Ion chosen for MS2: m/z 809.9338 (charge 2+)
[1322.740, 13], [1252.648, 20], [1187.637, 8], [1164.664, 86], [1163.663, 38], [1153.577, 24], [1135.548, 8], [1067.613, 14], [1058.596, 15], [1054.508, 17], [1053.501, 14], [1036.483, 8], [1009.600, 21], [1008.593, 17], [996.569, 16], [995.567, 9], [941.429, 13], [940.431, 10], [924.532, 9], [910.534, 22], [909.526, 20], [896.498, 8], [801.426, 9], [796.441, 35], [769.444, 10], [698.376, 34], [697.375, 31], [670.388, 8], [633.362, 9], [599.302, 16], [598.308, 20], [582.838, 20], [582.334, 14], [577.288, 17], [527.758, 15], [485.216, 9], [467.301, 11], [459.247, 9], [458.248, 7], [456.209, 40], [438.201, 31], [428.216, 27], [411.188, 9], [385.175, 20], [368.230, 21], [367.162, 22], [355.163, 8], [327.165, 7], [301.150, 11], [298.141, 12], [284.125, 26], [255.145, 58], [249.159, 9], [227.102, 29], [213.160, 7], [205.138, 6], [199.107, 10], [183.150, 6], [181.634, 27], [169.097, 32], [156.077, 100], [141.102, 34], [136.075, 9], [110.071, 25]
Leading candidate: APEGTPAAGGMLVVIVH
How sure: near certain, 99%
Modified residues: none | Chemical formula: C72H119N19O21S | Precursor mass error: -1.1 ppm | Matched intensity: 47% | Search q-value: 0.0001 | Termini: one end was not made by the enzyme
Ions assigned:
- y1, 156.077
- y2, 255.145
- b5, 456.209
- y12, 1163.663
- a2, 141.102
- b2, 169.097
- b5-18, 438.201
- a5, 428.216
- int(PEG), 284.125
- immonium H, 110.071
- y3, 368.230
- int(PEGT), 385.175
- y12^2 iso1, 582.838
- b12 iso1, 1054.508
- b12, 1053.501
- y12^2, 582.334
- b3, 298.141
- y4, 467.301
- b11, 940.431
- y10, 995.567
- y9, 924.532
- parent-17^2, 801.426
- int(PAAGGM), 485.216
- b4, 355.163
- a4, 327.165

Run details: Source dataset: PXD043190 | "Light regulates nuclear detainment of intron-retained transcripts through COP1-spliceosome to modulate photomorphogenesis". Organism: Arabidopsis thaliana. Sample details: genotype: DCS1 overexpression (YFP tag); treatment: immunoprecipitation bait DCS1 (YFP tag). The proteins underwent trypsin digestion. MS/MS on Orbitrap Fusion, fragmentation by HCD.